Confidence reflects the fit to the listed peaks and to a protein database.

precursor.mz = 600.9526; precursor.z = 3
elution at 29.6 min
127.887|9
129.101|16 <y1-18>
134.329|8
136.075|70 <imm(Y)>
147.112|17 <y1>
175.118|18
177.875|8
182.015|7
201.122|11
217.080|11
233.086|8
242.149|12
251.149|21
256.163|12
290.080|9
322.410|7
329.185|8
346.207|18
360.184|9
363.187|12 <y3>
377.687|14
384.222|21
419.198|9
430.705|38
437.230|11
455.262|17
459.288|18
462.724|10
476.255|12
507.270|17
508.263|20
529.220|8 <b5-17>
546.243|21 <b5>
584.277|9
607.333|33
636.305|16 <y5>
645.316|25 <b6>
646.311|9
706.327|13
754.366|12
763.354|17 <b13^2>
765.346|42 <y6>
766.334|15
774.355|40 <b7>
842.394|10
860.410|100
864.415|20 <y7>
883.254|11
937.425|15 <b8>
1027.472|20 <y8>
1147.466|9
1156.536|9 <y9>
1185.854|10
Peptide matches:
- KTDSNVEYVEC[Carbamidomethyl]LSEK	good, 90%
Modified residues: carbamidomethylation on C11 | Formula: C75H121N19O30S | Precursor mass error: +6.2 ppm | Bond coverage: 9 of 14 | From protein: Protein atz-1 (atz-1, Q19872) | Precursor neutral mass: 1799.836 Da | Order not shown by the fragments: K1-N5, C11-L12

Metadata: Derived from Caenorhabditis elegans. Sample conditions: material: embryos; treatment: heat stress (26 °C); extract: GFP-Trap immunoprecipitation. Peptides were generated by digestion with trypsin. Measured on Orbitrap Exploris 480 (HCD).